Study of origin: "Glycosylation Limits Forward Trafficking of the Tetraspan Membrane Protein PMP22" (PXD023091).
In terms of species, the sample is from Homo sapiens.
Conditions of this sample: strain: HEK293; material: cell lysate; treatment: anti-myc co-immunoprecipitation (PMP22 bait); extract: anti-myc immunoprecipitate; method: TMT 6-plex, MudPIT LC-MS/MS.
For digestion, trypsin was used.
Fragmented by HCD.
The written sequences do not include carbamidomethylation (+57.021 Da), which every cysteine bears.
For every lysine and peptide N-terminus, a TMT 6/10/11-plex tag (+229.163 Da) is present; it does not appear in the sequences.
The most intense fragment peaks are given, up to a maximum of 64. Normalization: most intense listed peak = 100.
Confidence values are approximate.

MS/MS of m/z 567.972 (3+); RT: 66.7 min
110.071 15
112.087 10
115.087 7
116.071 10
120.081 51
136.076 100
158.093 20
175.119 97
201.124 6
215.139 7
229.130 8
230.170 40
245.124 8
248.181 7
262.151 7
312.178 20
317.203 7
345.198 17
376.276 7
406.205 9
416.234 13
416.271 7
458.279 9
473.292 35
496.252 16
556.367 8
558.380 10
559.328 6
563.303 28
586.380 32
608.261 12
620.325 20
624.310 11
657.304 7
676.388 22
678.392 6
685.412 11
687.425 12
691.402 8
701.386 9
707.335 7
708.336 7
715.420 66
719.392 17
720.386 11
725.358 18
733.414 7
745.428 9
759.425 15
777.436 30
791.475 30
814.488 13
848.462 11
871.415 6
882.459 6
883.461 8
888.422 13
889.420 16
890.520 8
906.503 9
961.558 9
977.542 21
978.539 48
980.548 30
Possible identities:
1. SVGLEVYTQSFSR 99%
Mods: only the fixed ones; Calculated mass: 1700.8936 Da; Matched intensity: 52%; Bonds covered: 11 of 12; Source protein: GPI-anchor transamidase component GPAA1 (GPAA1, O43292); Protein positions: 98-110; Taxon: Homo sapiens; Neutral mass: 1700.894 Da
Fragment ions: 112.087 is imm(R-NH3); 120.081 is imm(F); 136.076 is imm(Y); 158.093 is y1-NH3; 175.119 is y1; 230.170 is cleaved tag; 245.124 is y2-NH3; 262.151 is y2; 317.203 is b1; 416.271 is b2; 473.292 is b3; 496.252 is y4; 558.380 is a4; 586.380 is b4; 624.310 is y5; 687.425 is a5; 708.336 is y6-NH3; 715.420 is b5; 725.358 is y6; 814.488 is b6; 888.422 is y7; 977.542 is b7